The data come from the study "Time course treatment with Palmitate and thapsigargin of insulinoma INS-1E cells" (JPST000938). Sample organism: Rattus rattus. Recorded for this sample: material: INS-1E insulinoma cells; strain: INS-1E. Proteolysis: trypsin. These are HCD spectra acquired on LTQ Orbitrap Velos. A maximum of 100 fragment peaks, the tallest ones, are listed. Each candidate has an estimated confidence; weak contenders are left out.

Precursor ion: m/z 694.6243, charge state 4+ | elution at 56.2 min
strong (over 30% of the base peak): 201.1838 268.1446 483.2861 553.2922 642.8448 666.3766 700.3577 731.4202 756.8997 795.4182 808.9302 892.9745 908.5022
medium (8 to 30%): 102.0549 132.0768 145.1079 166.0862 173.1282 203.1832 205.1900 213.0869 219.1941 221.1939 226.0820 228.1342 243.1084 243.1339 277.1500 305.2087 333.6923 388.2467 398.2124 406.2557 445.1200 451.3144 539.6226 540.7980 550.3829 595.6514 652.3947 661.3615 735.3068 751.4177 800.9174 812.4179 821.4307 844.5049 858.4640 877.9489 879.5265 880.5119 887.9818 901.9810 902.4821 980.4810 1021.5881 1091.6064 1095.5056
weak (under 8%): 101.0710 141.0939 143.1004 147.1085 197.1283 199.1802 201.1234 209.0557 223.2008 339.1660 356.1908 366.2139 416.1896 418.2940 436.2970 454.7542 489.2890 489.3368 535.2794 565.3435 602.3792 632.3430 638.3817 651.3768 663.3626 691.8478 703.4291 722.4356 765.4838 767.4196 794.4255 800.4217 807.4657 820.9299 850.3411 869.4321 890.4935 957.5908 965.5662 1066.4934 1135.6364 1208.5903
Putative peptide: [+304.2054]-TM[+15.9949]LELLNQLDGFDSRGDVK[+304.2054]
Certainty: 99%
Modifications: an iTRAQ 8-plex tag on the N-terminus, oxidation on M2 and an iTRAQ 8-plex tag on K19; Theoretical neutral mass: 2774.4734 Da; Precursor mass error: -1.9 ppm; Residues whose order the peaks leave open: G11-F12, S14-R15, G16-D17
Peak identities: 101.0710 = Q immonium | 102.0549 = E immonium | 228.1342 = int. LN | 243.1084 = int. NQ | 243.1339 = int. LE | 305.2087 = whole tag | 356.1908 = int. LNQ | 406.2557 = b1 | 416.1896 = int. DSRG | 451.3144 = y1 | 483.2861 = y6++ | 489.2890 = b2-CH4SO | 535.2794 = b2-H2O | 540.7980 = y7++ | 550.3829 = y2 | 553.2922 = b2 | 602.3792 = b3-CH4SO | 638.3817 = a3 | 642.8448 = y9++ | 666.3766 = b3 | 691.8478 = y10-NH3++ | 700.3577 = y10++ | 722.4356 = y4 | 731.4202 = b4-CH4SO | 756.8997 = y11++ | 767.4196 = a4 | 795.4182 = b4 | 812.4179 = y12-NH3++ | 820.9299 = y12++ | 821.4307 = y12++ isotope | 844.5049 = b5-CH4SO | 869.4321 = y13-NH3++ | 877.9489 = y13++ | 880.5119 = a5 | 890.4935 = b5-H2O | 908.5022 = b5 | 957.5908 = b6-CH4SO | 965.5662 = y6 | 1021.5881 = b6 | 1135.6364 = b7